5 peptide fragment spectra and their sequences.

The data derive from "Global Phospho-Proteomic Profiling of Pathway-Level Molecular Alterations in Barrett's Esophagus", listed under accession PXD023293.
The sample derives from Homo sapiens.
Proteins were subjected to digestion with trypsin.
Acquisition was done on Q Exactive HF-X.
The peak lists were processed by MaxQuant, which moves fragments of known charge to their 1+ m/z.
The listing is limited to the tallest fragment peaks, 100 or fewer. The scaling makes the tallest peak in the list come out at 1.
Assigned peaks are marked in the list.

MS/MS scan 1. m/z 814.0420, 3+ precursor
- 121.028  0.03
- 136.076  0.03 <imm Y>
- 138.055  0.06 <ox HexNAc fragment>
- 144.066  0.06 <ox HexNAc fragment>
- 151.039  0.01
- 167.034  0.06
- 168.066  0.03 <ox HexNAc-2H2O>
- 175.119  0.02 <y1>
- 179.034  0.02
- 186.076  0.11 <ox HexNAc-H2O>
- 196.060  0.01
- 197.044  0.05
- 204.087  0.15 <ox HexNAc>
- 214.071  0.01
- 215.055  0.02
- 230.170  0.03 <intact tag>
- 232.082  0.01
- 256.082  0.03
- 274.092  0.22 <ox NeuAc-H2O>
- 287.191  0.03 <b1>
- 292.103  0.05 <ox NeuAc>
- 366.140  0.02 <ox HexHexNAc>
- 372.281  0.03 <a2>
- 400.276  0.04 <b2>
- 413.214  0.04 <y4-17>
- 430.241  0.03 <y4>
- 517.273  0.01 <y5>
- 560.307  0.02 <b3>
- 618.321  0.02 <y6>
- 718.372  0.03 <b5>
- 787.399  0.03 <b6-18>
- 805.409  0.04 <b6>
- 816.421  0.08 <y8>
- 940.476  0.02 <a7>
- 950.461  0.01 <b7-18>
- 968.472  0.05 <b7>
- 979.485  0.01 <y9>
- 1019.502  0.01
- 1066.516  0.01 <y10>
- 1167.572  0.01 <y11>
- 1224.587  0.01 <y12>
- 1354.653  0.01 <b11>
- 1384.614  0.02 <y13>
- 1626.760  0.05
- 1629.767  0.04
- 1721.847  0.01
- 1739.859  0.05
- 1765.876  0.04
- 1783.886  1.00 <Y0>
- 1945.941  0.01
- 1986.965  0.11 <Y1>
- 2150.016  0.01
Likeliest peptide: (+229.16)-GIC(+57.02)GTSYPTTSPGTR, carrying O-linked sugar of composition HexNAc1Hex1NeuAc1 (+656.228 Da) at an undetermined site
Match probability: 0.90
Not ruled out: none found

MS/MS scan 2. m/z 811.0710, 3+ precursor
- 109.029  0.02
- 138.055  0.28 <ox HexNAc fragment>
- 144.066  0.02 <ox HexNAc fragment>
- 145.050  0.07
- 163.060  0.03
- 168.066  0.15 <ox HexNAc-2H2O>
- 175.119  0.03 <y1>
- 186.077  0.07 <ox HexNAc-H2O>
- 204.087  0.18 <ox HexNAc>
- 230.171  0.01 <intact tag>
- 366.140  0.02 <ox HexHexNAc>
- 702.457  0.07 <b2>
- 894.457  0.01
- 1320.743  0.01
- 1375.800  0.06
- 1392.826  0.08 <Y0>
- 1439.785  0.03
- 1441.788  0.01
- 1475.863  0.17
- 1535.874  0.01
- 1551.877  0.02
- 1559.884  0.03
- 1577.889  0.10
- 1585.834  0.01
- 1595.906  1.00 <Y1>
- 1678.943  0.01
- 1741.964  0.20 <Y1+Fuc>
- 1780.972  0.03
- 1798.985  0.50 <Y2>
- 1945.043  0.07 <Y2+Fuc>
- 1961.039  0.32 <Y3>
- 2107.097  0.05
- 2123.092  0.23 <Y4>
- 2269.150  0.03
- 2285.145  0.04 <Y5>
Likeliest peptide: (+229.16)-K(+229.16)DN(+1038.38)TTVTR
Match probability: 0.90
Not ruled out: none found
Residues whose order the peaks leave open: K1-D2, N3-T7

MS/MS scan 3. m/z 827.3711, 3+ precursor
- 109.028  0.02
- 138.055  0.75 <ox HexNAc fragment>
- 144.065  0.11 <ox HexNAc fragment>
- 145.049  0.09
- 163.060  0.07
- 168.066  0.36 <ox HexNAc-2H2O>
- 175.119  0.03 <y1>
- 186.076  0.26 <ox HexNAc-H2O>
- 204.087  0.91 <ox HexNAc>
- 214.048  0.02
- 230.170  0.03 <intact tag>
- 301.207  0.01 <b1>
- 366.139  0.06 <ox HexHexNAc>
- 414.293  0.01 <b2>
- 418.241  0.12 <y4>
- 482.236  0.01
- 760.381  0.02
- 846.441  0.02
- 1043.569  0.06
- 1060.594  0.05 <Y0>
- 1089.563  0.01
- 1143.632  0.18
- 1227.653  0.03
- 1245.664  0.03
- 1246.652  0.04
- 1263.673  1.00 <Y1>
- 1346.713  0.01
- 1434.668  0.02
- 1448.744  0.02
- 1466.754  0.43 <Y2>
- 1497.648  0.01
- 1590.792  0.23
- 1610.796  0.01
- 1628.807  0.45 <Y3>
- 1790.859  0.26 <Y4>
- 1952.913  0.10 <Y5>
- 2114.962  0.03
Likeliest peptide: (+229.16)-AIN(+1419.50)DTAAR
Match probability: 0.90
Not ruled out: none found
Residues whose order the peaks leave open: N3-D4, T5-A7

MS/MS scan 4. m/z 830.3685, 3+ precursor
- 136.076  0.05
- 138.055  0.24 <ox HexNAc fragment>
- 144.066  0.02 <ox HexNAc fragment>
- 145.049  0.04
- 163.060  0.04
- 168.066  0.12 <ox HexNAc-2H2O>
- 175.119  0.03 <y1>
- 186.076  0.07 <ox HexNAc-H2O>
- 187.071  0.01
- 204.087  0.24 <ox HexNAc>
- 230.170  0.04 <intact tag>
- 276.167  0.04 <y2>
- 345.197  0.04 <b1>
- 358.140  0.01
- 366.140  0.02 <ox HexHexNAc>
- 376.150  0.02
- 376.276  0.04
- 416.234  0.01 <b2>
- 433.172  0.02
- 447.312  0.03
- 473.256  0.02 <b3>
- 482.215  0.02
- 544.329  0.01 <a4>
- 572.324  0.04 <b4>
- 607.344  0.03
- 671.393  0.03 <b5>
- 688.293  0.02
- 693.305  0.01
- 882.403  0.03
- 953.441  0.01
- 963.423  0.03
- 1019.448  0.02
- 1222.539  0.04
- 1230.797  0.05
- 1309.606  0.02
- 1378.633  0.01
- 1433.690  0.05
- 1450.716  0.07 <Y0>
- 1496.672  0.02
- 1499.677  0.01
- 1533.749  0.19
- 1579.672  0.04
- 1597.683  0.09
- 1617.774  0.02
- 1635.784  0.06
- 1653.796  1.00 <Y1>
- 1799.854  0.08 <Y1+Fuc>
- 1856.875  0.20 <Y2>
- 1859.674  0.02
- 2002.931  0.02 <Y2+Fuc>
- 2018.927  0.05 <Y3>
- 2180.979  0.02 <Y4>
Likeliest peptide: (+229.16)-DAGVVC(+57.02)TN(+1038.38)ETR
Match probability: 0.90
Not ruled out: none found
Residues whose order the peaks leave open: C6-E9

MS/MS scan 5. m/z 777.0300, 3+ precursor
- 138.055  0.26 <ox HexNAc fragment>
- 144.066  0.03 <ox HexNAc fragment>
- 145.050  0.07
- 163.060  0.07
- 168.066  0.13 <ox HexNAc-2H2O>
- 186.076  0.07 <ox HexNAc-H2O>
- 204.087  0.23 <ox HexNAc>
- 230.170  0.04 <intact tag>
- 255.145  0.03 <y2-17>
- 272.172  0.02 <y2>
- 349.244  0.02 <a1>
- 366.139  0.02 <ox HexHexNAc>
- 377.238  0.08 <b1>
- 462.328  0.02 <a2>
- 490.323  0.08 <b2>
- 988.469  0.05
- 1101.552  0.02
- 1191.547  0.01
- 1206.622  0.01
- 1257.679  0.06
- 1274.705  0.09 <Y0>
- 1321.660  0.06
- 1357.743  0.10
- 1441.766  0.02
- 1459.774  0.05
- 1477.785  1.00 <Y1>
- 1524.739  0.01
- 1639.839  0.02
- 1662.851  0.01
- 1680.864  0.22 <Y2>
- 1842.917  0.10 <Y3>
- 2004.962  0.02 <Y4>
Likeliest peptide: (+229.16)-FLPSN(+1054.37)GSAPR
Match probability: 0.90
Not ruled out: none found
Residues whose order the peaks leave open: P3-A8, P9-R10